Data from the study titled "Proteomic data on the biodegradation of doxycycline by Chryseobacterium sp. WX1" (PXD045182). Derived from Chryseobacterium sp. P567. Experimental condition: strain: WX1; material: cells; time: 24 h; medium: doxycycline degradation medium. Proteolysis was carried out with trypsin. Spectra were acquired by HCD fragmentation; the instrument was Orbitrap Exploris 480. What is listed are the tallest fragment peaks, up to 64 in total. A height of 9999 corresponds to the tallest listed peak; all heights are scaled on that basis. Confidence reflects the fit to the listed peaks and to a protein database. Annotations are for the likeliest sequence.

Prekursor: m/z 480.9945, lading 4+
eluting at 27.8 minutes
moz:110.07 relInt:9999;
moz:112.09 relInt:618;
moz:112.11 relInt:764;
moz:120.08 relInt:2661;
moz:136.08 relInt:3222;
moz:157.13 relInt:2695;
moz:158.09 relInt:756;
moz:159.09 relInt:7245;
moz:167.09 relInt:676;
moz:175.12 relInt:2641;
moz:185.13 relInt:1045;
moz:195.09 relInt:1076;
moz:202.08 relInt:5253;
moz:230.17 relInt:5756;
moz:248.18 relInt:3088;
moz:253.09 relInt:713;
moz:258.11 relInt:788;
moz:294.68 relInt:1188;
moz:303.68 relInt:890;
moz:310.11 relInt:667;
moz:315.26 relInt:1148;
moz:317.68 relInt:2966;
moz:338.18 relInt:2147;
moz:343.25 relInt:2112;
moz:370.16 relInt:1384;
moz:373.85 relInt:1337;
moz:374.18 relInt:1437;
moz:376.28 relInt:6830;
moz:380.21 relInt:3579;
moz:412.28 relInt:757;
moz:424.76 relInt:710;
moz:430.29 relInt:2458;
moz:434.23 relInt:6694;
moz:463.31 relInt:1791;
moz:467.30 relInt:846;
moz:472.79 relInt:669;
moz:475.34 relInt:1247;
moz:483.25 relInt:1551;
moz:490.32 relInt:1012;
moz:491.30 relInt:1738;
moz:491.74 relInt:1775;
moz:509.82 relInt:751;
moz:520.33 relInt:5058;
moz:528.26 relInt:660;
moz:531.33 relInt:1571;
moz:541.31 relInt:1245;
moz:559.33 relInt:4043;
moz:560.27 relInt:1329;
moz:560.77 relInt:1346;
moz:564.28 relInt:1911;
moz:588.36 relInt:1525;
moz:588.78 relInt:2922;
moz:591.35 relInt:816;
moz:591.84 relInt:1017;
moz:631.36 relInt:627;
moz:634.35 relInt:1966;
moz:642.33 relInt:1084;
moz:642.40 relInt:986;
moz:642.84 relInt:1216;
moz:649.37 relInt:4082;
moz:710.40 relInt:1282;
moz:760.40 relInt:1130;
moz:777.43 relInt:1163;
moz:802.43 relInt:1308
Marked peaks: y(1) at 175.12, y(2) at 338.18, y(4) at 564.28, y(6)++ at 434.23, y(7)++ at 491.74, y(8)++ at 560.27, y(8)+++ at 373.85, y(9)++ at 588.78, b(1) at 343.25, b(2) at 430.29, b(3) at 559.33, b(5) at 802.43, y(1)-NH3 at 158.09, b(2)-H2O at 412.28, b(3)-H2O at 541.31, a(1) at 315.26, a(3) at 531.33, int. GH-CO at 167.09, int. GH at 195.09, int. HD at 253.09, int. GHD at 310.11, Imm-H at 110.07, Imm-R-NH3 at 112.09, Imm-F at 120.08, Imm-Y at 136.08, Imm-W at 159.09, intact tag at 230.17, y(8)+++ isotope at 374.18, y(8)++ isotope at 560.77
Proposed sequence: (+229.16)-ISEWGHDFRPEYR - high, 99%
Theoretical neutral mass: 1919.9481 Da; Mass error: +0.4 ppm; Matched intensity: 53%